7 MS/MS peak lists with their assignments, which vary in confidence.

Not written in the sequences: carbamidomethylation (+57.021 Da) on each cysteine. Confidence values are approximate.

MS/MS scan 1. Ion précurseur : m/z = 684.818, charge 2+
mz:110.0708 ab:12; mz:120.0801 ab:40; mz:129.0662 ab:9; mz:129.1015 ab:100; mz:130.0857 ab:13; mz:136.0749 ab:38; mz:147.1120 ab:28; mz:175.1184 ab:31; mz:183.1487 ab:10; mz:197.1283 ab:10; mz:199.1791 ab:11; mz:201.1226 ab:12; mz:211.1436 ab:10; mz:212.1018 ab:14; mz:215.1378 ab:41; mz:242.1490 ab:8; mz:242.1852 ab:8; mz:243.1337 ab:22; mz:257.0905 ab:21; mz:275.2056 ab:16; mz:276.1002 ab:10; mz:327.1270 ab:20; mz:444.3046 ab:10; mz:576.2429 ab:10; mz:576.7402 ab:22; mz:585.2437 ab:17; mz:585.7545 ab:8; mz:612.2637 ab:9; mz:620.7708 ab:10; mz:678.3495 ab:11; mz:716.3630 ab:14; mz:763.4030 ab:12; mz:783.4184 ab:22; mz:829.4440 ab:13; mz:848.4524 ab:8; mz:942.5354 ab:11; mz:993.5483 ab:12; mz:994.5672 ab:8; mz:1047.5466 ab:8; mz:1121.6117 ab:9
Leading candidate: no confident match

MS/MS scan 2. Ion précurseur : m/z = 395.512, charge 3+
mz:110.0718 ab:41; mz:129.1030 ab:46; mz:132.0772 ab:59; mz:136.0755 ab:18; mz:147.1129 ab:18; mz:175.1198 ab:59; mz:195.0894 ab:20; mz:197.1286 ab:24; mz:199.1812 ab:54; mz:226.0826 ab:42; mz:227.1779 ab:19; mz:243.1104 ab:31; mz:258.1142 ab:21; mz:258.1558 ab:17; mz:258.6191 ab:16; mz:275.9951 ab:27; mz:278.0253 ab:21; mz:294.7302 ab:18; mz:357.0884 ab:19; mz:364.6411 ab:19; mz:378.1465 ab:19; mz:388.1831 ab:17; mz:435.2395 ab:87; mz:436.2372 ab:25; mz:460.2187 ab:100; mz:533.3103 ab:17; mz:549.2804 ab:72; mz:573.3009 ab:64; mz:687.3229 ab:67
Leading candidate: unassigned

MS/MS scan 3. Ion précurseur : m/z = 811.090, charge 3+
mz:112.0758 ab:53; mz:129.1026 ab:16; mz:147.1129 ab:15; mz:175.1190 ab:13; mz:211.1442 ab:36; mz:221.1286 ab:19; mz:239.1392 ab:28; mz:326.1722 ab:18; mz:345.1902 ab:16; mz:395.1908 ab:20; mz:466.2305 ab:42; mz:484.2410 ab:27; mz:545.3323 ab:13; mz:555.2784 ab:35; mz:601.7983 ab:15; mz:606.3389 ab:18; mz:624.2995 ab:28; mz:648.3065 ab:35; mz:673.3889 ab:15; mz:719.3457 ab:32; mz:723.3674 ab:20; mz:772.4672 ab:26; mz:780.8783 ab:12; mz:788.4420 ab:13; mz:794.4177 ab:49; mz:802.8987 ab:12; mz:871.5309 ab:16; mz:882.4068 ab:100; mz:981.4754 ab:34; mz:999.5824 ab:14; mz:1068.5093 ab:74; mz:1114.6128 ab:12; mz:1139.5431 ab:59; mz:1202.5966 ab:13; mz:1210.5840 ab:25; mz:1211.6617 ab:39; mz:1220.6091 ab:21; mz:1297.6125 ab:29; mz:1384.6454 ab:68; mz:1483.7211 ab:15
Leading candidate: unassigned

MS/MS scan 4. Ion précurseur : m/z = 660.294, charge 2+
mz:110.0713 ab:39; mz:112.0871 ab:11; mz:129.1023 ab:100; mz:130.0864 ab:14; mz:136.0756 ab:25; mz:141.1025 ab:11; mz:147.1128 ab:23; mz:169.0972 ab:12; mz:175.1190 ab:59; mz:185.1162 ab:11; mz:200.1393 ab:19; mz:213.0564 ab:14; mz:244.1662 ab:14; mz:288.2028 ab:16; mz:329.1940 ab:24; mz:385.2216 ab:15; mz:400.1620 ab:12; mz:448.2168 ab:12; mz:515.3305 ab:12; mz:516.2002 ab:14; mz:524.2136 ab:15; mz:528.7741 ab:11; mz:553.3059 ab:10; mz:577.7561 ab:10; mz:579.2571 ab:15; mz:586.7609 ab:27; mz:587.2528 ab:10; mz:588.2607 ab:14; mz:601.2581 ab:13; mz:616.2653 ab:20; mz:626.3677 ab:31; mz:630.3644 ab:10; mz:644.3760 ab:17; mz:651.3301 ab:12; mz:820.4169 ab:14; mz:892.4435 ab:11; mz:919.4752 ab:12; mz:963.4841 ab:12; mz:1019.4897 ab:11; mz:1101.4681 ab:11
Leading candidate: none found

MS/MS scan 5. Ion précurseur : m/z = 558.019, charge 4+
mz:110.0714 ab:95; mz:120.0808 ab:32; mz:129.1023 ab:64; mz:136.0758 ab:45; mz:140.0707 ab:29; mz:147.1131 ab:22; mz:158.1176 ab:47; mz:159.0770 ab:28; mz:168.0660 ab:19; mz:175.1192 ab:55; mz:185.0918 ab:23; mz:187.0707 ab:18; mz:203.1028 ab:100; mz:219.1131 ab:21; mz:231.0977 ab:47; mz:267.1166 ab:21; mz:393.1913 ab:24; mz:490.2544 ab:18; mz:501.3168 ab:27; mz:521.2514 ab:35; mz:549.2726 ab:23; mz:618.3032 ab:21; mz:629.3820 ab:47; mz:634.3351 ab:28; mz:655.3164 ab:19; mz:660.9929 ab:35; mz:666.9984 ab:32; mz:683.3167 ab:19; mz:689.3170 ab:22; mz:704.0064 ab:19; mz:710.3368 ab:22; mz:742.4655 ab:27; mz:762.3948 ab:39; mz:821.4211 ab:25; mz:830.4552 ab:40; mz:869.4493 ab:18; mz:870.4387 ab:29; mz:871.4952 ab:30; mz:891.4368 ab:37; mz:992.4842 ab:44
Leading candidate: no reliable match

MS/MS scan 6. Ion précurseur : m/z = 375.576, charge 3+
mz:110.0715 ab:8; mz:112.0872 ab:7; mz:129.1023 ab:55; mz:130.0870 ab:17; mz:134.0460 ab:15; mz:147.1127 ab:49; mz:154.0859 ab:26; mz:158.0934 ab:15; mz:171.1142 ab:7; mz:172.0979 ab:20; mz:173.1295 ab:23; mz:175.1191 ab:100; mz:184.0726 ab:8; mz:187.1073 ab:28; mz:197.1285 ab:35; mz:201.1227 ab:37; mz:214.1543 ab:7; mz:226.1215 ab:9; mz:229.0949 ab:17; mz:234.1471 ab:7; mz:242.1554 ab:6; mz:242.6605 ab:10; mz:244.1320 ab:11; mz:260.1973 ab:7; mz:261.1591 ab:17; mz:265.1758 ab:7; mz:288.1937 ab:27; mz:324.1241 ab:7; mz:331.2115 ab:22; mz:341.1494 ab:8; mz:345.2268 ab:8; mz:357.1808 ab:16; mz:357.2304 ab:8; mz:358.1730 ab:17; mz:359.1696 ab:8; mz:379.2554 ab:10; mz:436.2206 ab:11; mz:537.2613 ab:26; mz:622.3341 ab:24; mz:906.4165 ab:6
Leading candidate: not identified

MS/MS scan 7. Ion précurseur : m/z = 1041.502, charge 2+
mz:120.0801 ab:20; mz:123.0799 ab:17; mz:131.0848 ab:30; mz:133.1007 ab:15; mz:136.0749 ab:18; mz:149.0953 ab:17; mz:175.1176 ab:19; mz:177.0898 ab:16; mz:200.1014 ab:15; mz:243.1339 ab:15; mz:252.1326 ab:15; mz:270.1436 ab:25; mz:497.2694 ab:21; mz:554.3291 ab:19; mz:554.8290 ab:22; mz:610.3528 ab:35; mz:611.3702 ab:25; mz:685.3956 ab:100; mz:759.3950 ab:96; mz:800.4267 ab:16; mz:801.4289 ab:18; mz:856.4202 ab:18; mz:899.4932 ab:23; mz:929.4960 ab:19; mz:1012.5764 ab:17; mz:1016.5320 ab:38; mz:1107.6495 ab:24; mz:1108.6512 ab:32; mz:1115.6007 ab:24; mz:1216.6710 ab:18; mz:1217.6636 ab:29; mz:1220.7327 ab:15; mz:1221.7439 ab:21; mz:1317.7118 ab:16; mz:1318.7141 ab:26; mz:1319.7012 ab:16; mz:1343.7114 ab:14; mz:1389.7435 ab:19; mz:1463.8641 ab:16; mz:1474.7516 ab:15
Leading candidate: not identified

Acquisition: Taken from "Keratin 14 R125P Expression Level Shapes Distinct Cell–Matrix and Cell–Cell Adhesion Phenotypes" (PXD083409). Sample source (organism): Homo sapiens. The study asks how the expression level of the dominant keratin 14 R125P mutation, which causes epidermolysis bullosa simplex, reshapes the adhesome and matrisome. Integrin adhesion complexes were isolated from isogenic human keratinocyte lines expressing defined ratios of wild-type and mutant K14 and quantified by label-free spectral-count proteomics. The sample was digested using trypsin. The instrument was Q Exactive HF.